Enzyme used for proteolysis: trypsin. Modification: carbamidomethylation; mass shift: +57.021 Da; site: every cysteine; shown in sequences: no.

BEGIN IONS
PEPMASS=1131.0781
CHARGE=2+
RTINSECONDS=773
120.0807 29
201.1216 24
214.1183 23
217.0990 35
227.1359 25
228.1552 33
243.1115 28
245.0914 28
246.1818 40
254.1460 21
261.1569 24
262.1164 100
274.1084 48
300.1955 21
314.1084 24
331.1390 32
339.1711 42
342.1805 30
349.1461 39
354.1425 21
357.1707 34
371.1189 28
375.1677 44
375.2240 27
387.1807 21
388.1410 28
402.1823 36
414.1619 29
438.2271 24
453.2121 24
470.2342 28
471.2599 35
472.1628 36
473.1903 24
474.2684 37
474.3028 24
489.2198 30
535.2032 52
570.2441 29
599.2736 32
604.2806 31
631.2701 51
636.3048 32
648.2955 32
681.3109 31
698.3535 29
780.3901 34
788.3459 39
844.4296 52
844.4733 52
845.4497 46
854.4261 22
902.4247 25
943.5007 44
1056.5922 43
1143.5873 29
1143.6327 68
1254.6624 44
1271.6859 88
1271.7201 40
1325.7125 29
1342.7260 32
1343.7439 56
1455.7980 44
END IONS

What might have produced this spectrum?
FNSADISALAQSLVNQQVEVK, 99%

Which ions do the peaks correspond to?
- b2, 262.1164
- y11, 1271.6859
- y10, 1143.6327
- b5, 535.2032
- b6-NH3, 631.2701
- y13, 1455.7980
- y8, 943.5007
- y11-NH3, 1254.6624
- y9, 1056.5922
- y2, 246.1818
- b3, 349.1461
- b8-H2O, 788.3459
- b4-H2O, 402.1823
- b6, 648.2955
- y12, 1342.7260
- b3-H2O, 331.1390
- immonium F, 120.0807
- y12-NH3, 1325.7125
- int. VNQQ, 470.2342
- int. NSAD, 388.1410
- b2-NH3, 245.0914
- y3, 375.2240
- b9-NH3, 902.4247

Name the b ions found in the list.
b2, b3, b5 and b6.

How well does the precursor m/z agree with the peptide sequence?
The calculated value is m/z 1131.0922, and the resulting error is -12.5 ppm.

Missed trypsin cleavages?
None.

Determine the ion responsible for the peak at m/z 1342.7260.
It is y12 at m/z 1342.7260: the last 12 residues (AQSLVNQQVEVK), charge 1+.